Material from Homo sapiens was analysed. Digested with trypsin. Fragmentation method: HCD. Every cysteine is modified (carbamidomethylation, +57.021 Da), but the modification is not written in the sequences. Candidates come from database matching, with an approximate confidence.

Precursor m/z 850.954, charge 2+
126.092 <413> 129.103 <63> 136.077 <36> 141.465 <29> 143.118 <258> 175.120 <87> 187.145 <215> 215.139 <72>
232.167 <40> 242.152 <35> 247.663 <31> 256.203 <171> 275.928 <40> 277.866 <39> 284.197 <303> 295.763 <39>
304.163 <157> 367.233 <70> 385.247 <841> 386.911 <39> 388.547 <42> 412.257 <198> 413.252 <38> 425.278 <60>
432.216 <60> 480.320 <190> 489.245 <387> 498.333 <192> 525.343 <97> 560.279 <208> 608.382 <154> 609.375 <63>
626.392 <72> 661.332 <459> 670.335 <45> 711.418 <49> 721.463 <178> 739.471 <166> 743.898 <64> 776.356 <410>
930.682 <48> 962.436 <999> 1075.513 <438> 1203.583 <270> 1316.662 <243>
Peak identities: y8 962.436 | b3 385.247 | y6 661.332 | y9 1075.513 | y7 776.356 | y4 489.245 | y10 1203.583 | y11 1316.662 | y5 560.279 | b4 498.333 | b4-H2O 480.320 | b6-H2O 721.463 | b6 739.471 | y2 304.163 | b5-H2O 608.382 | y1 175.120 | b5 626.392 | b3-H2O 367.233 | y3 432.216 | LQ internal 242.152
Potential peptides:
#1 [+42.0106]-TIKLQIWDTAGQER, highly likely
#2 TIK[+42.0106]LQIWDTAGQER, less likely
Chemical formula: C75H121N21O24 | Monoisotopic mass: 1699.8893 Da | Order not shown by the fragments: T1-K3